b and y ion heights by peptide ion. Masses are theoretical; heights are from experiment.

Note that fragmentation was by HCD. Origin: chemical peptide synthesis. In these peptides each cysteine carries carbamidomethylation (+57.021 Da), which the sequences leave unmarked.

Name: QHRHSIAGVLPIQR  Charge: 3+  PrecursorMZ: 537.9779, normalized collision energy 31
175.119: I = 9 [y1]
257.161: I = 21 [y4++]
280.146: I = 1 [b4++]
303.178: I = 3 [y2]
313.703: I = 6 [y5++]
323.662: I = 14 [b5++]
380.204: I = 6 [b6++]
415.723: I = 7 [b7++]
416.262: I = 5 [y3]
444.233: I = 23 [b8++]
493.768: I = 14 [b9++]
513.314: I = 100 [y4]
550.310: I = 4 [b10++]
559.285: I = 3 [b4]
626.398: I = 31 [y5]
646.317: I = 5 [b5]
673.904: I = 7 [y12++]
725.467: I = 8 [y6]
742.434: I = 4 [y13++]
759.401: I = 2 [b6]
782.488: I = 39 [y7]
830.438: I = 2 [b7]
853.525: I = 45 [y8]
887.459: I = 4 [b8]
966.609: I = 4 [y9]
986.528: I = 5 [b9]

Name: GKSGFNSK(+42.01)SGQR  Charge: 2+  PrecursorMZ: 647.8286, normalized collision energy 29
175.119: I = 9 [y1]
186.124: I = 50 [b2]
273.156: I = 10 [b3]
303.178: I = 1 [y2]
330.177: I = 4 [b4]
360.199: I = 10 [y3]
447.231: I = 20 [y4]
477.246: I = 6 [b5]
555.270: I = 8 [y10++]
591.289: I = 6 [b6]
617.337: I = 12 [y5]
619.318: I = 10 [y11++]
704.369: I = 24 [y6]
818.411: I = 43 [y7]
848.426: I = 2 [b8]
935.458: I = 3 [b9]
965.480: I = 15 [y8]
1022.501: I = 43 [y9]
1109.533: I = 100 [y10]
1120.538: I = 2 [b11]

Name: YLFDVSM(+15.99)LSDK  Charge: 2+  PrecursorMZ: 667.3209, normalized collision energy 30
147.113: I = 6 [y1]
262.140: I = 4 [y2]
277.155: I = 57 [b2]
349.172: I = 11 [y3]
462.256: I = 9 [y4]
529.247: I = 4 [y9++]
539.250: I = 7 [b4]
609.291: I = 8 [y5]
696.323: I = 34 [y6]
795.392: I = 25 [y7]
910.419: I = 44 [y8]
1057.487: I = 100 [y9]
1170.571: I = 7 [y10]

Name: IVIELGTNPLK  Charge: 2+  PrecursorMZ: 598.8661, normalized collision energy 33
147.113: I = 14 [y1]
213.160: I = 100 [b2]
260.197: I = 7 [y2]
326.244: I = 17 [b3]
357.250: I = 61 [y3]
371.727: I = 1 [y7++]
455.286: I = 21 [b4]
471.293: I = 16 [y4]
492.790: I = 3 [y9++]
568.370: I = 2 [b5]
572.340: I = 10 [y5]
629.362: I = 85 [y6]
742.446: I = 89 [y7]
871.488: I = 75 [y8]
984.572: I = 97 [y9]
1083.641: I = 9 [y10]

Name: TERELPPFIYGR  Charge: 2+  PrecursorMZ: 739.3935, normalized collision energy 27
175.119: I = 22 [y1]
231.098: I = 9 [b2]
232.140: I = 6 [y2]
363.693: I = 3 [b6++]
387.199: I = 24 [b3]
395.204: I = 10 [y3]
412.219: I = 4 [b7++]
425.235: I = 11 [y7++]
485.753: I = 6 [b8++]
508.288: I = 6 [y4]
516.241: I = 18 [b4]
542.295: I = 8 [b9++]
623.827: I = 7 [b10++]
624.348: I = 100 [y10++]
629.325: I = 42 [b5]
652.338: I = 4 [b11++]
688.870: I = 5 [y11++]
726.378: I = 6 [b6]
752.409: I = 12 [y6]
849.462: I = 95 [y7]
962.546: I = 26 [y8]
970.499: I = 18 [b8]
1083.583: I = 25 [b9]
1091.588: I = 31 [y9]
1246.647: I = 7 [b10]
1303.668: I = 14 [b11]

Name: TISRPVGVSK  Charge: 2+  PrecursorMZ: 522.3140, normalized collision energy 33
147.113: I = 79 [y1]
215.139: I = 20 [b2]
234.145: I = 100 [y2]
333.213: I = 3 [y3]
356.211: I = 5 [b7++]
390.235: I = 16 [y4]
405.745: I = 4 [b8++]
415.248: I = 10 [y8++]
449.261: I = 3 [b9++]
458.272: I = 20 [b4]
471.790: I = 11 [y9++]
586.356: I = 19 [y6]
654.393: I = 15 [b6]
711.415: I = 66 [b7]
742.457: I = 6 [y7]
810.483: I = 89 [b8]
829.489: I = 95 [y8]
897.515: I = 46 [b9]
942.573: I = 6 [y9]

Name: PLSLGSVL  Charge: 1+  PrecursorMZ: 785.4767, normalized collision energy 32
211.144: I = 52 [b2]
231.170: I = 9 [y2]
298.176: I = 100 [b3]
411.260: I = 29 [b4]
468.282: I = 22 [b5]
488.308: I = 11 [y5]
555.314: I = 35 [b6]
654.382: I = 36 [b7]

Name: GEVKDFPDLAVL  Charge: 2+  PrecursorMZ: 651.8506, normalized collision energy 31
132.102: I = 6 [y1]
187.071: I = 6 [b2]
231.170: I = 29 [y2]
286.140: I = 2 [b3]
387.195: I = 1 [b7++]
414.235: I = 2 [b4]
444.709: I = 13 [b8++]
501.251: I = 15 [b9++]
529.262: I = 5 [b5]
536.769: I = 8 [b10++]
627.371: I = 2 [y6]
676.330: I = 17 [b6]
773.383: I = 2 [b7]
888.410: I = 100 [b8]
1001.494: I = 31 [b9]
1017.562: I = 2 [y9]
1072.531: I = 70 [b10]
1171.599: I = 3 [b11]

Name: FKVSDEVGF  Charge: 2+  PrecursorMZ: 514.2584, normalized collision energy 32
166.086: I = 100 [y1]
223.108: I = 80 [y2]
276.171: I = 14 [b2]
322.176: I = 4 [y3]
353.674: I = 1 [b6++]
375.239: I = 8 [b3]
462.271: I = 4 [b4]
577.298: I = 6 [b5]
706.341: I = 28 [b6]
805.409: I = 19 [b7]
862.430: I = 12 [b8]
880.441: I = 2 [y8]

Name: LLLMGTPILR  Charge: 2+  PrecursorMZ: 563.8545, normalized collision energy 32
175.119: I = 7 [y1]
227.175: I = 98 [b2]
288.203: I = 2 [y2]
340.259: I = 24 [b3]
394.228: I = 2 [y7++]
450.770: I = 2 [y8++]
498.340: I = 27 [y4]
599.388: I = 11 [y5]
656.409: I = 97 [y6]
787.449: I = 99 [y7]
900.534: I = 100 [y8]
1013.618: I = 7 [y9]